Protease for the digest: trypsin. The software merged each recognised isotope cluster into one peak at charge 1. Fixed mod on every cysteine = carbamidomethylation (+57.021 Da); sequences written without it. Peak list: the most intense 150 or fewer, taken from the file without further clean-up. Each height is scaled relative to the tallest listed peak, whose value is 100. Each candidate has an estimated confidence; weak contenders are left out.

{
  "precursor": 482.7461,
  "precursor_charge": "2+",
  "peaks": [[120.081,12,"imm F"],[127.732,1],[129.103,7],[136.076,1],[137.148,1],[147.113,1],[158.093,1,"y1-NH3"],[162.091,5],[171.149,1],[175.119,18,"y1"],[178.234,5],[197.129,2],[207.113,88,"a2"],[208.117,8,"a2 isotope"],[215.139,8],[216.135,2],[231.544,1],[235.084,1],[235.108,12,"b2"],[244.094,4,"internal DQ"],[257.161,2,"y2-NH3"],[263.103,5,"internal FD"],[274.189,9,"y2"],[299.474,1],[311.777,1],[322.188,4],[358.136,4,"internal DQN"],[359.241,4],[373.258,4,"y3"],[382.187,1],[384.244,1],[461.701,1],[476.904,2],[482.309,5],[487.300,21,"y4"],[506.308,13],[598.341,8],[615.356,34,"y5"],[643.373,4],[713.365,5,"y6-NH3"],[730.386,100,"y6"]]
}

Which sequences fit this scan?
SFDQNVVR
Confidence: firm, 99%

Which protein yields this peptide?
Nucleosome-remodeling factor subunit NURF301 isoform X1 (LOC118267336, A0A9R0D1U6, Spodoptera frugiperda), residues 295 to 302; number of other genes with the same peptide: 2.

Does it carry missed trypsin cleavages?
No site was missed.

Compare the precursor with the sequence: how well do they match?
The m/z calculates to 482.7460, so the error is +0.3 ppm.

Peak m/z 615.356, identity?
Identity of m/z 615.356: y5 - the last 5 residues (QNVVR), charge 1+.